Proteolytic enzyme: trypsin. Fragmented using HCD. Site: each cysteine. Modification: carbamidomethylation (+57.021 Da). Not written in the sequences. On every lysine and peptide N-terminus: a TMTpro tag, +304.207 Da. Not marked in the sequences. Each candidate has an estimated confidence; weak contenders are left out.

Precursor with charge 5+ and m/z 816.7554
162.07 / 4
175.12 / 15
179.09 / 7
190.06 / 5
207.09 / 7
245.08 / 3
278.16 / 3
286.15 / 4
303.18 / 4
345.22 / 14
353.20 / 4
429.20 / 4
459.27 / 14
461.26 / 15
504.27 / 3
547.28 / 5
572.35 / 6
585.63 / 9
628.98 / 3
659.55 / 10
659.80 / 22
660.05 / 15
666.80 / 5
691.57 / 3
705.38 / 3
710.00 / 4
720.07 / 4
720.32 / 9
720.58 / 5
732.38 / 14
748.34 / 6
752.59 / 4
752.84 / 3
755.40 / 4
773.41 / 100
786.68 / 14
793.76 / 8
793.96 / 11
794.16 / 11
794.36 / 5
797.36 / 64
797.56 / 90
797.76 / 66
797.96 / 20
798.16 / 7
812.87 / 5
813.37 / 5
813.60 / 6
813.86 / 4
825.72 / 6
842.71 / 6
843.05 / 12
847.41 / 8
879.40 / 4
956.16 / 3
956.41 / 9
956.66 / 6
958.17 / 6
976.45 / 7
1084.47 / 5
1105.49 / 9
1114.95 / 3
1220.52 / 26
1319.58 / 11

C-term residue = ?
Arginine, R.

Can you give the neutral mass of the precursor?
4078.741 Da, which is the difference m/z − 1.00728 multiplied by 5.

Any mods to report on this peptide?
Yes. The peptide carries the following: phosphorylation on S16.

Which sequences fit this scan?
1. REDKEDEEDEEDDDVS(+79.97)HVDEEDCLGVQR: high, 99%

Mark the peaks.
y1+ 175.12
y2-NH3+ 286.15
y2+ 303.18
b3++ 353.20
y4+ 459.27
b6+++ 461.26
b7+++ 504.27
b8+++ 547.28
y5+ 572.35
b9+++ 585.63
b3+ 705.38
b12+++ 710.00
y6+ 732.38
b13+++ 748.34
b14+++ 786.68
y14-H3PO4++ 812.87
y14-H3PO4++ iso1 813.37
y7+ 847.41
y8+ 976.45
y9+ 1105.49
y10+ 1220.52
y11+ 1319.58

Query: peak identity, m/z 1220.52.
Peak m/z 1220.52 -> y10+: the last 10 residues (DEEDCLGVQR), charge 1+.

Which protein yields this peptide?
Peroxisomal membrane protein PEX14 (PEX14, O75381), residues 320 to 347.

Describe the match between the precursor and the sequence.
With a calculated m/z of 816.7544, the error comes to +1.2 ppm.

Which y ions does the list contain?
y1, y2, y4, y5, y6, y7, y8, y9, y10 and y11.